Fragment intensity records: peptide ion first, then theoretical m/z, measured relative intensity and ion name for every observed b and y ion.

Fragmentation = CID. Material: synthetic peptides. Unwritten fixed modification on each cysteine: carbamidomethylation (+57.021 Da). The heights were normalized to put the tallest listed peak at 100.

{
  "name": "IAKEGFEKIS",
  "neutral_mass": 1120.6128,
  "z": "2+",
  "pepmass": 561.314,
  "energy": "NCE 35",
  "ms2": {"185.128": [3, "b2"], "219.134": [4, "y2"], "313.223": [4, "b3"], "347.229": [6, "y3"], "405.206": [2, "y7^2"], "442.266": [10, "b4"], "452.250": [13, "b8^2"], "469.253": [40, "y8^2"], "476.271": [5, "y4"], "499.287": [22, "b5"], "504.772": [17, "y9^2"], "508.792": [100, "b9^2"], "623.340": [2, "y5"], "646.356": [4, "b6"], "680.361": [10, "y6"], "775.398": [9, "b7"], "809.404": [15, "y7"], "903.493": [26, "b8"], "937.499": [8, "y8"], "1008.536": [2, "y9"], "1016.578": [1, "b9"]}
}

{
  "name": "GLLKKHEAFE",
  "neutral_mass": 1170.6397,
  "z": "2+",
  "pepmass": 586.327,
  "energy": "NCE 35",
  "ms2": {"284.197": [5, "b3"], "295.129": [18, "y2"], "366.166": [3, "y3"], "403.748": [4, "b7^2"], "412.292": [5, "b4"], "439.266": [20, "b8^2"], "444.732": [10, "y7^2"], "495.209": [8, "y4"], "501.274": [38, "y8^2"], "512.801": [100, "b9^2"], "540.387": [16, "b5"], "557.816": [8, "y9^2"], "632.267": [28, "y5"], "677.446": [2, "b6"], "760.362": [27, "y6"], "806.488": [14, "b7"], "877.525": [24, "b8"], "888.457": [19, "y7"], "1001.541": [9, "y8"], "1024.594": [4, "b9"]}
}

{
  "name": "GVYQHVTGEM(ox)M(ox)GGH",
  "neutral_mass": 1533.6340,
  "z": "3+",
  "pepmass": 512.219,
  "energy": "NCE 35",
  "ms2": {"156.077": [2, "y1"], "157.097": [2, "b2"], "270.120": [2, "y3"], "282.599": [2, "y5^2"], "375.631": [4, "y7^2"], "393.201": [5, "b7^2"], "417.155": [3, "y4"], "421.711": [1, "b8^2"], "426.155": [4, "y8^2"], "475.689": [1, "y9^2"], "486.233": [4, "b9^2"], "544.218": [6, "y10^2"], "559.750": [2, "b10^2"], "564.190": [5, "y5"], "608.248": [5, "y11^2"], "633.268": [2, "b11^2"], "684.346": [3, "b6"], "689.779": [100, "y12^2"], "750.255": [6, "y7"], "785.394": [2, "b7"], "842.416": [1, "b8"], "851.302": [2, "y8"]}
}

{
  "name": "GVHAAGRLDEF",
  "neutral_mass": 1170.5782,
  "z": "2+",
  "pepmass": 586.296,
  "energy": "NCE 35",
  "ms2": {"294.156": [18, "b3"], "295.129": [6, "y2"], "365.193": [19, "b4"], "381.722": [3, "b8^2"], "410.156": [4, "y3"], "436.230": [12, "b5"], "439.722": [27, "y8^2"], "493.252": [12, "b6"], "503.757": [94, "b10^2"], "508.251": [100, "y9^2"], "523.240": [8, "y4"], "557.786": [11, "y10^2"], "649.353": [5, "b7"], "679.341": [6, "y5"], "736.362": [24, "y6"], "762.437": [9, "b8"], "807.400": [49, "y7"], "877.464": [24, "b9"], "878.437": [64, "y8"], "1006.506": [7, "b10"], "1015.496": [3, "y9"]}
}

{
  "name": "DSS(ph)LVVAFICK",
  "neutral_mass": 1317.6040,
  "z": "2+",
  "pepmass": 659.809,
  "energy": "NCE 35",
  "ms2": {"203.066": [1, "b2"], "307.143": [12, "y2"], "369.204": [3, "y6^2"], "370.065": [3, "b3"], "418.739": [11, "y7^2"], "420.228": [25, "y3"], "475.281": [4, "y8^2"], "483.149": [6, "b4"], "558.780": [8, "y9^2"], "567.296": [65, "y4"], "582.217": [47, "b5"], "602.296": [22, "y10^2"], "638.333": [100, "y5"], "681.286": [8, "b6"], "737.401": [82, "y6"], "752.323": [11, "b7"], "836.470": [27, "y7"], "899.391": [7, "b8"], "949.554": [2, "y8"], "1012.475": [6, "b9"], "1116.552": [4, "y9"], "1172.506": [5, "b10"]}
}

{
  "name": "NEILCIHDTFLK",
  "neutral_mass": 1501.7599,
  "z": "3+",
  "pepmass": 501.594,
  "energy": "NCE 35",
  "ms2": {"244.093": [10, "b2"], "312.174": [2, "y5^2"], "357.177": [7, "b3"], "437.245": [3, "y7^2"], "470.261": [2, "b4"], "517.260": [9, "y8^2"], "573.802": [55, "y9^2"], "630.292": [100, "b5"], "694.866": [4, "y11^2"]}
}

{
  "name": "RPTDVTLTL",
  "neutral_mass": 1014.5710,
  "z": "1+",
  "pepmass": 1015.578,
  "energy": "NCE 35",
  "ms2": {"355.209": [4, "b3"], "470.236": [100, "b4"], "569.304": [12, "b5"], "670.352": [7, "b6"], "783.436": [19, "b7"], "859.477": [6, "y8"], "884.484": [45, "b8"]}
}

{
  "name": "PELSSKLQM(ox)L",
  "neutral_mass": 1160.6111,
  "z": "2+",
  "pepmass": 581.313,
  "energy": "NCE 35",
  "ms2": {"227.103": [52, "b2"], "279.137": [18, "y2"], "324.691": [1, "y5^2"], "340.187": [27, "b3"], "368.207": [1, "y6^2"], "407.196": [6, "y3"], "411.723": [4, "y7^2"], "427.219": [10, "b4"], "442.248": [3, "b8^2"], "468.265": [6, "y8^2"], "514.251": [13, "b5"], "515.766": [100, "b9^2"], "520.280": [9, "y4"], "532.786": [4, "y9^2"], "642.346": [9, "b6"], "648.375": [7, "y5"], "735.407": [28, "y6"], "755.430": [13, "b7"], "822.439": [69, "y7"], "883.488": [28, "b8"], "935.523": [100, "y8"], "1030.524": [3, "b9"], "1064.566": [10, "y9"]}
}

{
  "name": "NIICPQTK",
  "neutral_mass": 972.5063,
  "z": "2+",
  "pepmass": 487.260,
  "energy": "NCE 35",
  "ms2": {"228.134": [23, "b2"], "341.218": [13, "b3"], "373.697": [7, "y6^2"], "430.239": [3, "y7^2"], "473.272": [6, "y4"], "501.249": [3, "b4"], "633.302": [23, "y5"], "746.387": [100, "y6"], "827.408": [1, "b7"]}
}

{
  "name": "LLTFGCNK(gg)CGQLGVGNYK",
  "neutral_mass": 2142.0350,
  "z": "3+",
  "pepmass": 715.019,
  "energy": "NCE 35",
  "ms2": {"227.175": [11, "b2"], "310.176": [10, "y2"], "328.223": [11, "b3"], "375.711": [3, "y7^2"], "424.219": [4, "y3"], "439.740": [2, "y8^2"], "468.251": [3, "y9^2"], "475.292": [2, "b4"], "481.241": [34, "y4"], "524.766": [6, "b8^2"], "532.313": [4, "b5"], "548.266": [16, "y10^2"], "580.309": [18, "y5"], "604.781": [5, "b9^2"], "637.330": [100, "y6"], "669.335": [13, "y11^2"], "692.344": [13, "b6"], "697.321": [44, "b11^2"], "726.357": [4, "y12^2"], "750.414": [36, "y7"], "753.863": [24, "b12^2"], "782.374": [7, "b13^2"], "806.387": [25, "b7"], "831.908": [8, "b14^2"], "834.883": [80, "y14^2"], "860.419": [4, "b15^2"], "878.473": [8, "y8"], "908.417": [93, "y15^2"], "917.440": [4, "b16^2"], "935.495": [25, "y9"], "958.941": [94, "y16^2"], "998.972": [5, "b17^2"], "1015.483": [16, "y17^2"], "1048.524": [6, "b8"], "1095.525": [10, "y10"], "1208.555": [2, "b9"], "1265.577": [2, "b10"], "1393.635": [1, "b11"]}
}